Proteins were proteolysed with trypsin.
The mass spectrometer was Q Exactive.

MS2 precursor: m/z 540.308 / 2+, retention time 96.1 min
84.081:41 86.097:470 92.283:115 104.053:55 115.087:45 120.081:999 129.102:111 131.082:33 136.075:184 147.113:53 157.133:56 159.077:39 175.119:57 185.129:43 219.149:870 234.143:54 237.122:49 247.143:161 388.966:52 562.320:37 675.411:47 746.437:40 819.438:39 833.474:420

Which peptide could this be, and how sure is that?
FVSALNTISK
Confidence in the match: very high, 99%

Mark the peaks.
- 147.113: y1 +K
- 234.143: y2 +S
- 562.320: y5 +NTI
- 675.411: y6 +L
- 746.437: y7 +A
- 833.474: y8 +S
- 247.143: b2 +FV
- 129.102: y1-H2O
- 219.149: a2
- 131.082: SA-CO internal
- 157.133: AL-CO internal
- 159.077: SA internal
- 185.129: AL internal
- 84.081: immonium K-NH3
- 86.097: immonium L/I
- 120.081: immonium F